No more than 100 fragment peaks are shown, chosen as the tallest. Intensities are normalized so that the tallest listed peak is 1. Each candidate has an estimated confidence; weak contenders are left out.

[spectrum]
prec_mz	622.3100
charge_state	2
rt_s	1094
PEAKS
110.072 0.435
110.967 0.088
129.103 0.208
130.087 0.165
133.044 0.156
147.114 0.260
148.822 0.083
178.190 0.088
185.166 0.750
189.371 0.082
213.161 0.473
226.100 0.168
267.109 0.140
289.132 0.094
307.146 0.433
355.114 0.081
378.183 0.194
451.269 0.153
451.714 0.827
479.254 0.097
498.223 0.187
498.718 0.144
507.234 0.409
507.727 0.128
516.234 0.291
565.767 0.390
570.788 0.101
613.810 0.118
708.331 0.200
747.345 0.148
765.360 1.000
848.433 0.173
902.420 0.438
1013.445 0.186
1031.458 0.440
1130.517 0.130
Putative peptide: IVEHGTQTAC[+57.0215]K, 99%
Bonds covered: 8 of 10; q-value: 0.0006; Protein match: Fibrinogen alpha chain (FGA, A0A6J0SKZ0); Position in protein: 51-61; Neutral mass: 1242.605 Da
Peak assignments:
147.114: y1
307.146: y2
378.183: y3
708.331: y6
765.360: y7
902.420: y8
451.714: y8++
1031.458: y9
516.234: y9++
1130.517: y10
565.767: y10++
213.161: b2
129.103: y1-H2O
130.087: y1-NH3
289.132: y2-H2O
747.345: y7-H2O
1013.445: y9-H2O
507.234: y9-H2O++
507.727: y9-NH3++
848.433: b8-H2O
185.166: a2
267.109: int EH
110.072: imm(H)
133.044: imm(C(cam))

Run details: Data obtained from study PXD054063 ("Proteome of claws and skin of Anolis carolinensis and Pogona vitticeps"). Species listed for the study: Anolis carolinensis and Pogona vitticeps. Experimental condition: material: back skin. Digestion enzyme: trypsin. How were the spectra acquired? On Orbitrap Exploris 480, using HCD.